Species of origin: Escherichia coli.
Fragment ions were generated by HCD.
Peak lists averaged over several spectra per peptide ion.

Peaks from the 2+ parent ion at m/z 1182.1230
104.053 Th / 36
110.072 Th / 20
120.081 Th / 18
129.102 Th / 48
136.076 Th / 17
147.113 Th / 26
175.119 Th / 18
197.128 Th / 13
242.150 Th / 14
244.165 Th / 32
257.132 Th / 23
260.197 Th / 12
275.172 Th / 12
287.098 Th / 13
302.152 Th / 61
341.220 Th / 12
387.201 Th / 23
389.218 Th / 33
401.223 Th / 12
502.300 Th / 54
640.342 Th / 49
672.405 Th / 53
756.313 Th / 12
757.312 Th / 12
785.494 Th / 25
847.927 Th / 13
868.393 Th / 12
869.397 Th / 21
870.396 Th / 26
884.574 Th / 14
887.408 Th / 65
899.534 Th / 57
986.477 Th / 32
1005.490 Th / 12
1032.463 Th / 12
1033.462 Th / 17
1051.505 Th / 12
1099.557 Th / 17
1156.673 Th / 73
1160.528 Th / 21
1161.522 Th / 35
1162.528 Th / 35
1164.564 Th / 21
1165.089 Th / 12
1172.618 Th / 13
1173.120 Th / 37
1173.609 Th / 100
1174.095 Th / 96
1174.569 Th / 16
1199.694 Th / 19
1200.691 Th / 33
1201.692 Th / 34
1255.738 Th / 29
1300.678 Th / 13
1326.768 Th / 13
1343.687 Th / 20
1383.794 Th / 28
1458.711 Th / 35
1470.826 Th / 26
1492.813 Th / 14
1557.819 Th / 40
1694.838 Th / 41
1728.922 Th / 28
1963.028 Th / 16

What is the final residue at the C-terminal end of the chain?
Lysine, symbol K.

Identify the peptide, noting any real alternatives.
GLMVSFGNSSGAVTGVNLGILNQK
P(correct): 0.99

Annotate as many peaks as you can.
imm M 104.053 | imm F 120.081 | y1-H2O 129.102 | y1 147.113 | y2 275.172 | b3 302.152 | int. ILN 341.220 | y3 389.218 | b4 401.223 | y4 502.300 | y6 672.405 | y7 785.494 | y8 899.534 | y11 1156.673 | precursor-H2O 2+ 1173.120 | precursor-NH3 2+ 1173.609 | precursor-NH3 2+ M+1 1174.095 | y12 1255.738 | y13 1326.768 | y14 1383.794 | y15 1470.826 | y18 1728.922 | y20 1963.028

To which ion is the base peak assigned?
m/z 1173.609 is precursor-NH3 2+: the whole peptide after loss of ammonia.

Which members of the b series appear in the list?
b3 and b4.

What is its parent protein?
Quinone oxidoreductase 1 (qorA, P28304), residues 233 to 256.

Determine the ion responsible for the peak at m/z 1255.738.
The ion observed at m/z 1255.738 is y12. It represents the last 12 residues (VTGVNLGILNQK), charge 1+.